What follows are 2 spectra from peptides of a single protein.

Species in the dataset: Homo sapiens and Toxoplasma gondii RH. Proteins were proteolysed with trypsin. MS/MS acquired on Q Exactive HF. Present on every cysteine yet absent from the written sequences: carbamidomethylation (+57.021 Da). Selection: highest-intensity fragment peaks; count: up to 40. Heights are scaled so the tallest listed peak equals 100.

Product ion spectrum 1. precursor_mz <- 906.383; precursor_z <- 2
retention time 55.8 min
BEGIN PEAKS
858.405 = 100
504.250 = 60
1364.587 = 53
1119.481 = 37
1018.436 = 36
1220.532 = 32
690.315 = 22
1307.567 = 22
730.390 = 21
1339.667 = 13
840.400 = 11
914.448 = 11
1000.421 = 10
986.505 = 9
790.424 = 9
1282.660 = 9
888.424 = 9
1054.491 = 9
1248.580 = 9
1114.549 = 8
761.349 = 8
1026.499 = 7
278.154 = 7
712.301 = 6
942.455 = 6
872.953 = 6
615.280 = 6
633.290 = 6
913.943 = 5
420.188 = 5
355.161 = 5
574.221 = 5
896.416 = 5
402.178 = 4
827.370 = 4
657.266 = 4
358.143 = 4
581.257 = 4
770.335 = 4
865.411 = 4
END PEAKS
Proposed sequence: GEGGFGSTTCPAGEPEMK
P(correct): 99%
Annotation: 858.405: y8, 504.250: y4, 1364.587: y13, 1119.481: y10, 1018.436: y9, 1220.532: y11, 690.315: y6, 1307.567: y12, 840.400: y8-H2O, 1000.421: y9-H2O, 761.349: y7, 278.154: y2, 615.280: y5-H2O, 633.290: y5, 355.161: int PAGE, 358.143: int PEM, 581.257: int PAGEPE

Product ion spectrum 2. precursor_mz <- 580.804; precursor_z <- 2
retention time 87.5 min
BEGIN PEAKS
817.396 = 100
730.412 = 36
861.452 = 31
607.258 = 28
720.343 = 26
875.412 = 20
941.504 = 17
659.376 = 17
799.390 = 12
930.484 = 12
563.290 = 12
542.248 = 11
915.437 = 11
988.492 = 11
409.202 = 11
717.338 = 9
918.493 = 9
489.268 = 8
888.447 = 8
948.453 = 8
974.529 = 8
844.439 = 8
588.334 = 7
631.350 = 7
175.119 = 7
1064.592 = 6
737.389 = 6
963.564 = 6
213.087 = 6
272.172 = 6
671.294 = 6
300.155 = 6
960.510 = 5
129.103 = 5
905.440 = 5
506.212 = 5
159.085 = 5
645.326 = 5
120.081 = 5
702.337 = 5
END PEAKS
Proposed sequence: GEIMAAVDNIK
P(correct): 99%
Annotation: 730.412: y7, 861.452: y8, 659.376: y6, 489.268: y4, 974.529: y9, 844.439: y8-NH3, 588.334: y5, 300.155: b3, 129.103: y1-H2O

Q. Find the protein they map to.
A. Deoxyuridine 5'-triphosphate nucleotidohydrolase (BN1205_022400, B6KK00, Toxoplasma gondii).

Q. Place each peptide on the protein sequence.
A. GEIMAAVDNIK (98-108), GEGGFGSTTCPAGEPEMK (145-162).

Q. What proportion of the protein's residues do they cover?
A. The sequence coverage is 29 of 170 residues, equal to 17%.